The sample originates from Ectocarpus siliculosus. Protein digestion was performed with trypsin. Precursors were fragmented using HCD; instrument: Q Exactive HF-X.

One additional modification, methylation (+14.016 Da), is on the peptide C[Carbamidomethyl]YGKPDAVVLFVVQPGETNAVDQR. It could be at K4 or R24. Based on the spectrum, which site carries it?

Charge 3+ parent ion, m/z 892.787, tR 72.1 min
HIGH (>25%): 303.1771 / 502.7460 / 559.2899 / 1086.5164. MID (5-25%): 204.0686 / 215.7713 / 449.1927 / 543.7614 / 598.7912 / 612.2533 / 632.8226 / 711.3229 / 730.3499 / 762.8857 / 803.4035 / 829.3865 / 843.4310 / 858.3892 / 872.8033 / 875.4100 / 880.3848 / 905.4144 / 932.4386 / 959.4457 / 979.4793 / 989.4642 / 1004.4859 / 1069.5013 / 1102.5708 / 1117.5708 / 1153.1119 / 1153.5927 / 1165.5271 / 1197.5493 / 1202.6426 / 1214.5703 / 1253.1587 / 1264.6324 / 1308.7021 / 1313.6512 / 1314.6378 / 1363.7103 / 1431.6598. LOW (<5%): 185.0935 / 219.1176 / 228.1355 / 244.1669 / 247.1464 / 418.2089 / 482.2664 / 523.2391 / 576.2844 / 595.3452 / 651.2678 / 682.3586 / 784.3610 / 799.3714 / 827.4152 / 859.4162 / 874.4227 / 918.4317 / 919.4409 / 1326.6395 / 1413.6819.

The modified residue is K4: C[Carbamidomethyl]YGK[Methyl]PDAVVLFVVQPGETNAVDQR. The ion evidence from y2 at 303.1771, b9 2+ at 502.7460 and b10 2+ at 559.2899 matches a modified K4 and not a modification on R24.

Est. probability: 99%
What each peak is:
ion	m/z
int. VQ	228.1355
y2	303.1771
y3	418.2089
b9 2+	502.7460
b4	523.2391
y10 2+	543.7614
b10 2+	559.2899
int. PDAVVL	595.3452
y11-H2O 2+	598.7912
b11 2+	632.8226
b12 2+	682.3586
y7	803.4035
b8	905.4144
y8	932.4386
b18-NH3 2+	979.4793
y9	989.4642
b9	1004.4859
y10-NH3	1069.5013
y10	1086.5164
b10	1117.5708
y11-NH3	1197.5493
y11	1214.5703
b11	1264.6324
y12	1313.6512
b12	1363.7103